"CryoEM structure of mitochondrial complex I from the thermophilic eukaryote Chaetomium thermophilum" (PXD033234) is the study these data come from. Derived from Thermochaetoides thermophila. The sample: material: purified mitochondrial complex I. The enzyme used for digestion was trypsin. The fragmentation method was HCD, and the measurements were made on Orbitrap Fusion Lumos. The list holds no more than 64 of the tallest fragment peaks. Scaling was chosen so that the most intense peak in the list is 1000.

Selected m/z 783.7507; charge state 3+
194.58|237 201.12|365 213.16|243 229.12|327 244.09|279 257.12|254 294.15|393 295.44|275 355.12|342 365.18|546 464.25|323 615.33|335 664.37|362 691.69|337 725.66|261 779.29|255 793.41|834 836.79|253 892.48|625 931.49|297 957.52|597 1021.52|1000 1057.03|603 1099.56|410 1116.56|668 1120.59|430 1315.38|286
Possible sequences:
#1 ENEFKVIAGQLVEVESLVAM[+15.9949]K - 99%
Chemical formula: C104H173N25O34S
Theoretical neutral mass: 2348.2297 Da
Bond coverage: 11 of 20
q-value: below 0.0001
From protein: NADH-ubiquinone oxidoreductase 78 kDa subunit, mitochondrial (CTHT_0005960, G0RYA1)
Location: 348-368
Protein's organism: Chaetomium thermophilum
Observed mass: 2348.230 Da
Stretches of unproven order: E1-N2, E3-A8, G9-Q10, S16-L17, M20-K21
Ion assignments: 1021.52: y9, 793.41: y7, 1116.56: b10, 892.48: y8, 957.52: y9-CH4SO, 365.18: y3, 1120.59: y10, 1099.56: b10-NH3, 294.15: y2, 201.12: int(SL), 664.37: y6, 355.12: b3-H2O, 615.33: b11²⁺, 229.12: int(VE), 464.25: y4, 931.49: b8, 244.09: b2, 257.12: int(AGQ), 213.16: int(VI)